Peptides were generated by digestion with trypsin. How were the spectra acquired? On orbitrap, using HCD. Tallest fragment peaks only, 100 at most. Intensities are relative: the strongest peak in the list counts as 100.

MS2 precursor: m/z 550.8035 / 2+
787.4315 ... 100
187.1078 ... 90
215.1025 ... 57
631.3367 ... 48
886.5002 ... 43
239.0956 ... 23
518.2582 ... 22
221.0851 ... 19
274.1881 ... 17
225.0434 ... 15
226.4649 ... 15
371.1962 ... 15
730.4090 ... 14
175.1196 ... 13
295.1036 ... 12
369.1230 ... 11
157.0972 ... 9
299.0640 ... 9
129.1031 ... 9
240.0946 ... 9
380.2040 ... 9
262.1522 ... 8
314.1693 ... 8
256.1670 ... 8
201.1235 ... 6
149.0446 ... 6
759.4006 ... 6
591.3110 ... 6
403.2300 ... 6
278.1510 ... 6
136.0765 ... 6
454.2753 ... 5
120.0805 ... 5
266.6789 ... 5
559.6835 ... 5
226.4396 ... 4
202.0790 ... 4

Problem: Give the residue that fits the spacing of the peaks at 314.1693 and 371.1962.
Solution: The residue matching the gap of 57.0269 is glycine (G), residue mass 57.0215.

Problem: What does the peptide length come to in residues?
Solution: Peptide length = 10 residues.

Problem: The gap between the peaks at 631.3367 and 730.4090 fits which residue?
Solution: Spacing 99.0723 -> valine (V), residue mass 99.0684.

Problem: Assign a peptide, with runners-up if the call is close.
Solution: DVVGVIDEVR, 99%

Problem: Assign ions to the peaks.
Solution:
787.4315	y7
187.1078	a2
215.1025	b2
631.3367	y5
886.5002	y8
518.2582	y4
274.1881	y2
371.1962	b4
730.4090	y6
175.1196	y1
157.0972	int. VG
129.1031	int. VG-28
314.1693	b3
256.1670	int. VVG
403.2300	y3